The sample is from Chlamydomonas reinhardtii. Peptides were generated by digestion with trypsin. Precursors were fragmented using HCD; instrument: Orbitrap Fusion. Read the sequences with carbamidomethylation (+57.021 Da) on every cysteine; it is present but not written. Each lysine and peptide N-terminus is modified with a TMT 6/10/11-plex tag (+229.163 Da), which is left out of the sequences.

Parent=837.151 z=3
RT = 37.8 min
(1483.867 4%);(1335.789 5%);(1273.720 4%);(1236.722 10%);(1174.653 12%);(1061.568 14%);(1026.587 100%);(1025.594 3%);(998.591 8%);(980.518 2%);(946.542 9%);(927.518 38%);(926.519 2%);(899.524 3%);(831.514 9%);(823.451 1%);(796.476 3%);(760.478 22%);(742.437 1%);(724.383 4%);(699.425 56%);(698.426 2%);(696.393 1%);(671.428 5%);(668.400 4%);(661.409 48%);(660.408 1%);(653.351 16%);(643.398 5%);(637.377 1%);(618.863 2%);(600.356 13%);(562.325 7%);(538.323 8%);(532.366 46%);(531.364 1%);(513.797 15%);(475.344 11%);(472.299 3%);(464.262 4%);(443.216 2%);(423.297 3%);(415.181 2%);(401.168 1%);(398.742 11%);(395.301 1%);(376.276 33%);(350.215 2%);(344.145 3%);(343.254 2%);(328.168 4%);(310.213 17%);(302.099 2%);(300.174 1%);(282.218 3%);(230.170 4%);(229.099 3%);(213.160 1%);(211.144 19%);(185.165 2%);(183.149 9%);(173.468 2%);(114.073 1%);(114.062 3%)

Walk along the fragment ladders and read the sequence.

The precursor ion (m/z 837.151, charge 3+) has a neutral mass of 2508.431 Da.

The y series is read from the C-terminus and starts from water plus a proton (19.018):
y1 376.276: +357.258 = K(+229.16)
y2 475.344: +99.068 = V
y3 532.366: +57.022 = G
y4 661.409: +129.043 = E
y5 760.478: +99.069 = V
y6 831.514: +71.036 = A
y7 946.542: +115.028 = D
y8 1061.568: +115.026 = D
y9 1174.653: +113.085 = L/I
y10 1273.720: +99.067 = V
y12 1483.867: +210.147 = a gap, perhaps L/I + P
Gap between the last y ion and the whole peptide (MH+): 1025.57 = a gap of unknown composition

b ions read from the N-terminal end; the starting point is a proton (1.007):
b1 343.254: +342.247 = L/I with the terminal +229.16
b2 472.299: +129.045 = E
b3 600.356: +128.057 = Q
b4 699.425: +99.069 = V
b5 796.476: +97.051 = P
b6 927.518: +131.042 = M
b7 1026.587: +99.069 = V
b9 1236.722: +210.135 = a gap, perhaps L/I + P
b10 1335.789: +99.067 = V

These singly charged ions give only part of the sequence: LEQVPMV<gap 210.135>VLDDAVEGVK. Read L as L or I.

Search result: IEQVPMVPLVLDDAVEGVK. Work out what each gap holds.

210.135 = PL (calculated 210.137)
The whole peptide comes to 2508.428 Da, against 2508.431 measured.

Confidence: 0.99
Labelled peaks:
m/z 183.15: internal PL-CO
m/z 185.17: internal LV-CO
m/z 211.14: internal PL
m/z 213.16: internal LV
m/z 229.10: internal PM
m/z 230.17: cleaved tag
m/z 302.10: internal DDA
m/z 310.21: internal VPL
m/z 328.17: internal VPM
m/z 343.25: b1
m/z 344.15: internal LDD
m/z 376.28: y1
m/z 401.17: internal DDAV
m/z 415.18: internal LDDA
m/z 423.30: internal PLVL
m/z 443.22: internal VLDD
m/z 472.30: b2
m/z 475.34: y2
m/z 532.37: y3
m/z 538.32: internal PLVLD
m/z 600.36: b3
m/z 637.38: internal PMVPLV
m/z 643.40: y4-H2O
m/z 653.35: internal PLVLDD
m/z 661.41: y4
m/z 671.43: a4
m/z 699.43: b4
m/z 742.44: y12++
m/z 760.48: y5
m/z 796.48: b5
m/z 831.51: y6
m/z 899.52: a6
m/z 927.52: b6
m/z 946.54: y7
m/z 998.59: a7
m/z 1026.59: b7
m/z 1061.57: y8
m/z 1174.65: y9
m/z 1236.72: b9
m/z 1273.72: y10
m/z 1335.79: b10
m/z 1483.87: y12